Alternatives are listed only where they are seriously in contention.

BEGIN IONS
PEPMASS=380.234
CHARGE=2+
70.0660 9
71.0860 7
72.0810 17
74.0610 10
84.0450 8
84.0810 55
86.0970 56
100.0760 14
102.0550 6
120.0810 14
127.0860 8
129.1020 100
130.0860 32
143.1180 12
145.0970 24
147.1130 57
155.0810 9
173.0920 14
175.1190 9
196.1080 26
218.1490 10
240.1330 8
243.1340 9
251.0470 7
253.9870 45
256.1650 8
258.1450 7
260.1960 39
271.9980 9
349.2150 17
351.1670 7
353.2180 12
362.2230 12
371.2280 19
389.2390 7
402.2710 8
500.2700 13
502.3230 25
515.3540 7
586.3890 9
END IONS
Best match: SIGLELK
Conf.: 0.45
Other contenders: ISGIEIK (prob. 0.15)
Observed mass: 758.453 Da
Fragment matches, assuming the first:
147.1130  y1
260.1960  y2
389.2390  y3
502.3230  y4
258.1450  b3
371.2280  b4
500.2700  b5
129.1020  y1-H2O
130.0860  y1-NH3
240.1330  b3-H2O
353.2180  b4-H2O
84.0450  immonium E-H2O
84.0810  immonium K-NH3
86.0970  immonium L/I
102.0550  immonium E

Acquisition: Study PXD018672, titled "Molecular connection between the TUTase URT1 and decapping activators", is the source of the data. The material is from Arabidopsis thaliana. Arabidopsis plants expressing tagged URT1 or a mutant form (m1URT1) were used for immunoprecipitation with formaldehyde crosslinking, followed by LC-MS/MS to find URT1 interacting proteins. Tagged-URT1 pull-downs were compared with control pull-downs from Col-0 or GFP-only plants. Enzymatic digestion was performed using trypsin.